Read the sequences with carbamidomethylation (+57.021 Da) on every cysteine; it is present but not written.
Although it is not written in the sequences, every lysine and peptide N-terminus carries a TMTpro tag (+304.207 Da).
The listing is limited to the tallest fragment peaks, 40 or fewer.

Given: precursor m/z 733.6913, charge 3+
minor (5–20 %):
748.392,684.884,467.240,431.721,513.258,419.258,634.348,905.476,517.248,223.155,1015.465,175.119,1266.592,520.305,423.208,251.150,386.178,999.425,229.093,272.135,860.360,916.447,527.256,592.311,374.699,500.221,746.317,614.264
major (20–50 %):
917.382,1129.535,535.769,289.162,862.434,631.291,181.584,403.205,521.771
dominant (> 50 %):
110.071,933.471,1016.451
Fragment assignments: 110.071 is H immonium, 175.119 is y1+, 223.155 is internal-HI-CO, 229.093 is internal-NN, 251.150 is internal-HI, 272.135 is y2-NH3+, 289.162 is y2+, 386.178 is y3-NH3+, 403.205 is y3+, 419.258 is b1+, 500.221 is y4-NH3+, 517.248 is y4+, 520.305 is b2+, 527.256 is b7-NH3++, 535.769 is b7++, 592.311 is b8++, 614.264 is y5-NH3+, 631.291 is y5+, 634.348 is b3+, 746.317 is y6+, 748.392 is b4+, 860.360 is y7+, 862.434 is b5+, 905.476 is a6+, 916.447 is b6-NH3+, 917.382 is y8+, 933.471 is b6+, 999.425 is y9-NH3+, 1016.451 is y9+, 1129.535 is y10+, 1266.592 is y11+
Rank 1: NTNNNAHIVGNN[Deamidated]NNNNR
Match probability: 0.95
Other possibilities: n/a
Modified residues: deamidation on N12
Mass error: +1.1 ppm
Bond coverage: 16 of 16
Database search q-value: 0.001
Taxon: Plasmodium falciparum
Precursor neutral mass: 2198.052 Da
Order not shown by the fragments: none

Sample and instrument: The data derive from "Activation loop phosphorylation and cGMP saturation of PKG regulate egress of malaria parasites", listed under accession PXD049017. Material from Plasmodium falciparum 3D7 was analysed. Recorded for this sample: strain: 3D7; material: schizonts; treatment: compound 2 for 2 h then washout for 15 min; extract: phosphopeptides (SMOAC TiO2 and Fe-NTA), high pH reversed-phase fraction; tmt mix: PKG-GFP control, pkg T695A and pkg T695E lines (rapamycin treated), 3 biological x 2 technical replicates; fraction: 4. The proteins were cleaved with trypsin. Which instrument and fragmentation? Orbitrap Eclipse and HCD.